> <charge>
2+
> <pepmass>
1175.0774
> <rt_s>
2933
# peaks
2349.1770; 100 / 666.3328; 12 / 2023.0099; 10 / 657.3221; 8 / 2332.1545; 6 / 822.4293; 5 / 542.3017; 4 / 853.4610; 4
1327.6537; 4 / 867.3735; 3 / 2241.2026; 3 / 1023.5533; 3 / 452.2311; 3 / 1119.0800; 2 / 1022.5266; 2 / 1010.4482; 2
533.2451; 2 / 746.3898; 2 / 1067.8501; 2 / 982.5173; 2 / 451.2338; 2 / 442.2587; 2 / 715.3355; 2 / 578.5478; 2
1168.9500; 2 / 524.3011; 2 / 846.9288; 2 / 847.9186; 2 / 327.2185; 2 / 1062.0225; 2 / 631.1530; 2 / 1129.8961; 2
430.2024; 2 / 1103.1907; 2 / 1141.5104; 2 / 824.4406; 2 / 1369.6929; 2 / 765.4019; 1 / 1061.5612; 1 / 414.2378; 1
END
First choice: NLVSQDPVQC[Carbamidomethyl]SVTVGVSQFER
Confidence in the match: 0.90
Chemical formula: C99H161N29O35S
Calculated mass: 2348.1431 Da
Matched intensity: 74%
Backbone bonds with an ion: 11 of 20
Observed mass: 2348.140 Da
Residues whose order the peaks leave open: N1-V3, P7-V8, Q9-C10, S11-V12, T13-V14, S17-Q18, F19-R21
Peaks accounted for:
- 2349.1770: parent
- 666.3328: y5
- 2023.0099: y18
- 657.3221: b6
- 822.4293: y7
- 542.3017: b5
- 853.4610: b8
- 1327.6537: b12
- 1022.5266: y9
- 451.2338: y3
- 846.9288: y15 2+
- 1141.5104: b10
- 765.4019: y6
- 414.2378: b4

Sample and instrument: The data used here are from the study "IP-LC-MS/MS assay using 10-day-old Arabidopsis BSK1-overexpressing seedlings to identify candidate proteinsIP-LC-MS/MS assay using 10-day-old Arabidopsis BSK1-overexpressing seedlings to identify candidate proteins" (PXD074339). The sample under study is from Arabidopsis thaliana. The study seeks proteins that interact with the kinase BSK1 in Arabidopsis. Sample details: material: seedlings; time: 10 days; extract: anti-GFP immunoprecipitation. Proteins were cut into peptides with trypsin. Instrument = timsTOF Pro; fragmentation = CID.